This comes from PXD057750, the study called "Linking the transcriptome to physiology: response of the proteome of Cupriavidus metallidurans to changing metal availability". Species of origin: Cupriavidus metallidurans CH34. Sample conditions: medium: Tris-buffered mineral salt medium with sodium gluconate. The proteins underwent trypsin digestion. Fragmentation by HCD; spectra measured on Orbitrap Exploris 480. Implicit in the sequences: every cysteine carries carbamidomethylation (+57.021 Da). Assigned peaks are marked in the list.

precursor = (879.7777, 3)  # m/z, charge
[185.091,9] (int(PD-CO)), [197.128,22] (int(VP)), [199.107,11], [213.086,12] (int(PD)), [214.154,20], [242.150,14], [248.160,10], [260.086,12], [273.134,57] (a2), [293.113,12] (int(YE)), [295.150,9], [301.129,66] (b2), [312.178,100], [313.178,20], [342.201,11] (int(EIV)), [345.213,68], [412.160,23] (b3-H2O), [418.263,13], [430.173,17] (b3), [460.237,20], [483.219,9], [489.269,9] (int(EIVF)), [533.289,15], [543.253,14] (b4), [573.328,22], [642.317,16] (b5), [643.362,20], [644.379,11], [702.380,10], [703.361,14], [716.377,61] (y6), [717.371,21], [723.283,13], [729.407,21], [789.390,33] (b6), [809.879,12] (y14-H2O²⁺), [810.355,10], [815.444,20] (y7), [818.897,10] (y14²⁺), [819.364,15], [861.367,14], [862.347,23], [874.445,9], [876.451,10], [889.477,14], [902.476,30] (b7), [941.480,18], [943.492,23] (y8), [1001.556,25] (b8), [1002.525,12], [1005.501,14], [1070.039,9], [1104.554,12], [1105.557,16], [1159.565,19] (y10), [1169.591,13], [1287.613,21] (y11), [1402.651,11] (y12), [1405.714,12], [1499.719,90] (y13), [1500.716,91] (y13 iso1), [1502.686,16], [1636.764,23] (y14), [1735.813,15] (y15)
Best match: HYEIVFIVHPDQSEQVPAMIER
Est. probability: 99%
Other contenders: none
Modifications: none | Formula: C119H181N31O35S | Precursor mass error: +2.1 ppm | Cleavages seen: 14 of 21 | Protein match: Small ribosomal subunit protein bS6 (rpsF, Q1LLW8) | Neutral mass: 2636.311 Da | Residues the ladder does not order: H1-Y2, S13-E14, P17-R22
Probable second peptide in the scan: GNYGYNAASGEYGDLVEM[+15.9949]GVLDPTK (3+), giving y2 248.160, y3 345.213, y4 460.237, y7 729.407, y8 876.451, y10 1104.554